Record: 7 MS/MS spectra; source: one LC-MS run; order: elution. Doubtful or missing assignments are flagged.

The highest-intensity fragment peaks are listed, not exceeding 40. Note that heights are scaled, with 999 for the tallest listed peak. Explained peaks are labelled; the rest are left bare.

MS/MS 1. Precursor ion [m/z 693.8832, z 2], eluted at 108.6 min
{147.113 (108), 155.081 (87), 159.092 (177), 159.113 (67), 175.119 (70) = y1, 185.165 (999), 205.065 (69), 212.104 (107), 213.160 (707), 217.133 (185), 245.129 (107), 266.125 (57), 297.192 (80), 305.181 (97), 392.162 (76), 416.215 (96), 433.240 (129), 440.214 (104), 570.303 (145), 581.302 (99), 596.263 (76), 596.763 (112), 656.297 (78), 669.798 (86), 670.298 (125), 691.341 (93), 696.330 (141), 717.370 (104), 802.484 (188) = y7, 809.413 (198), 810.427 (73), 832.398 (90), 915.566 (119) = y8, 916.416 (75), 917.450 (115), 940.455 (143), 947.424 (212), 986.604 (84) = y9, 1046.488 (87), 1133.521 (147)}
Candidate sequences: {"VDGEALSTLVLNR": "good"}
Formula: C59H103N17O21 | Intensity explained: 8% | Residues the ladder does not order: V1-E4, S7-N12

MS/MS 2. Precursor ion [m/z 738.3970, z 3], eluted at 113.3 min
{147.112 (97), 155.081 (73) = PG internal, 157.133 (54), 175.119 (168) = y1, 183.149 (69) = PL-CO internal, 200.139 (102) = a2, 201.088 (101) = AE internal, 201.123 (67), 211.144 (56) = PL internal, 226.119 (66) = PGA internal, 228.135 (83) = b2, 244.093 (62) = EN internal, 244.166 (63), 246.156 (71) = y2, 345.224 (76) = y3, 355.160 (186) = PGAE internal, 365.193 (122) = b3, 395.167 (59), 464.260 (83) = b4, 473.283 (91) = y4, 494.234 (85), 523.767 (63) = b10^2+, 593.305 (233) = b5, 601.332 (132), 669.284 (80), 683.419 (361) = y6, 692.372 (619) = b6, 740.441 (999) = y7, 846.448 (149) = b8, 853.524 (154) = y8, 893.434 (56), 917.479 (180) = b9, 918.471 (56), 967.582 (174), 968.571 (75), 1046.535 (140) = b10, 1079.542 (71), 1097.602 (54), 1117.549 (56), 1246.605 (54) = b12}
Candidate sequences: {"[Carbamidomethyl]-GIHVEVPGAEAENLGPLQVAR": "tentative", "GIH[Carbamidomethyl]VEVPGAEAENLGPLQVAR": "speculative"}
These differ only in where the modification sits.

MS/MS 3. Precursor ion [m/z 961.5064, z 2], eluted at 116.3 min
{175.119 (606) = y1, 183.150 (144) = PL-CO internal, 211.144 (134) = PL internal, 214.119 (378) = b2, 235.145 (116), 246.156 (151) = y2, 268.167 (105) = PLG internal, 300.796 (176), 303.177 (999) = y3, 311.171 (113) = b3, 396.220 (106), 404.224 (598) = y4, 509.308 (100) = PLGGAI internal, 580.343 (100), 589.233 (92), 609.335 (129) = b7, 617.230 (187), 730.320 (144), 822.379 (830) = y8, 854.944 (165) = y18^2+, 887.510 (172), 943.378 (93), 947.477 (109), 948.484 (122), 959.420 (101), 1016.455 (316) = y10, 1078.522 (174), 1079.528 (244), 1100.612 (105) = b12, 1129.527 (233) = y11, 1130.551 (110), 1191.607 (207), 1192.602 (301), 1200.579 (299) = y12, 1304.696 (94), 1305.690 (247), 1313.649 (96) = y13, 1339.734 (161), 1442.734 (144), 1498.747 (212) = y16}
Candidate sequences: {"VNPLGGAIALGHPLGC[Trioxidation]TGAR": "good"}
Formula: C81H136N26O26S | Intensity explained: 64% | Residues the ladder does not order: V1-N2, G5-A7, G11-H12, P13-C16

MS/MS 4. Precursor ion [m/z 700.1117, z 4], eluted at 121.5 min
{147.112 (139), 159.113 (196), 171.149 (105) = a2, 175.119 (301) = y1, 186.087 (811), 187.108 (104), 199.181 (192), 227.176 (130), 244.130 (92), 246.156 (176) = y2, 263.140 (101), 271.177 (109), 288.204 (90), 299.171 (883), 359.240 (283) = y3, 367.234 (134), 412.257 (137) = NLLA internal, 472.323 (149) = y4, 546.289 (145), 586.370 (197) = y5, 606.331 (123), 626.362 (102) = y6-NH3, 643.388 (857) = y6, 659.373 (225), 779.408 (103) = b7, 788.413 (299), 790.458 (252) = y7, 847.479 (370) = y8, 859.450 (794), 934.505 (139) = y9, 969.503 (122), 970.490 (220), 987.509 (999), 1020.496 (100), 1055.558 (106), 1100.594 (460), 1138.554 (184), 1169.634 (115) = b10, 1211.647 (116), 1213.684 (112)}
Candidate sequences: {"VVSHLQDKYVFITGC[Carbamidomethyl]DSGFGNLLAR selected as M+1": "good"}
Formula: C125H194N34O37S | Intensity explained: 32% | Residues the ladder does not order: V1-D7, K8-V10, F11-D16

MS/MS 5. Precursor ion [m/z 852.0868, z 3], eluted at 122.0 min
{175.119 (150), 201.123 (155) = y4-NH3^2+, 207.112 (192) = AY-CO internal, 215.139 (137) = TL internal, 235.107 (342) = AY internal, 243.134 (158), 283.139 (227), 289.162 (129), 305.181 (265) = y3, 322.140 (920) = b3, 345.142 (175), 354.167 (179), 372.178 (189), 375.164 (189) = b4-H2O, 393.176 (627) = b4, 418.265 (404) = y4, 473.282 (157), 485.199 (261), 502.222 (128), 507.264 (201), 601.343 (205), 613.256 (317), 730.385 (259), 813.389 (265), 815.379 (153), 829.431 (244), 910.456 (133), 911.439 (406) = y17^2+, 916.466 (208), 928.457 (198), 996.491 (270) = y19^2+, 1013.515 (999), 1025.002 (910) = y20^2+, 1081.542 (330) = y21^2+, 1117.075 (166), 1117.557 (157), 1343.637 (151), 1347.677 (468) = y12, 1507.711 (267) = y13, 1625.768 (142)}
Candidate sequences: {"SAYALGGLGSGIC[Carbamidomethyl]PN[Deamidated]KETLMDLGTK": "fair"}

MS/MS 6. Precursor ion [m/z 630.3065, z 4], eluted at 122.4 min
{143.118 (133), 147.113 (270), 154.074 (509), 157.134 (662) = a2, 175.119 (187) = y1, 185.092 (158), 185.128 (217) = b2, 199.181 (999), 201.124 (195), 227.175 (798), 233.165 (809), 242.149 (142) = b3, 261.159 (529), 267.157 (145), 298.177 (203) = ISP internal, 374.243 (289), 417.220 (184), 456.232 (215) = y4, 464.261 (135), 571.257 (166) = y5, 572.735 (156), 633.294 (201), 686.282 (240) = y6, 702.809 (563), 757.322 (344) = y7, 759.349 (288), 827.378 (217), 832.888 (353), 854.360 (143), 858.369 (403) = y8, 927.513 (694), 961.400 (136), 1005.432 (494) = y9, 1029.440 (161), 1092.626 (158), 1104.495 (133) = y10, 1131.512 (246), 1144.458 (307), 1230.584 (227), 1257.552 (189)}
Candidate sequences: {"ALGISPFHEYAEVVFTAN[Deamidated]DSGHR": "good"}
Formula: C113H164N30O36 | Intensity explained: 27% | Taxon: Rattus norvegicus | Residues the ladder does not order: A1-L2, I4-V13, S20-H22

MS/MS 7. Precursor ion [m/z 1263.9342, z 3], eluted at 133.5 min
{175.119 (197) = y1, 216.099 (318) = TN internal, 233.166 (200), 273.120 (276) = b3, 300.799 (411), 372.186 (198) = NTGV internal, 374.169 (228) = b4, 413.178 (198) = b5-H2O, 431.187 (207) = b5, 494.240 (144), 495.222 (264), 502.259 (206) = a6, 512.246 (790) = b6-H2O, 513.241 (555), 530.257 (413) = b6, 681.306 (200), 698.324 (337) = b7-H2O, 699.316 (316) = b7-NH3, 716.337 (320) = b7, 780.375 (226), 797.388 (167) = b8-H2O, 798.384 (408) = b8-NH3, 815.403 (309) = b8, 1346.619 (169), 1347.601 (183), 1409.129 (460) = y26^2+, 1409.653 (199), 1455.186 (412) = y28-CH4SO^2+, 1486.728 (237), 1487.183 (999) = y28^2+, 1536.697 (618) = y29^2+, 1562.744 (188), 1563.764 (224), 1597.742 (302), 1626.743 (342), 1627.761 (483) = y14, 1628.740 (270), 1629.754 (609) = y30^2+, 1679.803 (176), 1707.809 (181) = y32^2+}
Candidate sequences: {"GTNTGVWVGVSGSEASEALSRDPETLLGYSM[Oxidation]VGC[Carbamidomethyl]Q[Deamidated]R selected as M+2": "good"}
Formula: C158H251N45O59S2 | Intensity explained: 67% | Taxon: Rattus norvegicus | Residues the ladder does not order: G1-N3, G9-V10, S11-D22, P23-Q35

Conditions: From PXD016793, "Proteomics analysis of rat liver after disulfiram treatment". The origin of the sample is Rattus norvegicus. Recorded for this sample: strain: Sprague-Dawley; material: liver; treatment: disulfiram; dose: 100 mg/kg body weight; medium: standard diet; time: 12 weeks. Digestion of the proteins employed trypsin. Instrument = Q Exactive; fragmentation = HCD.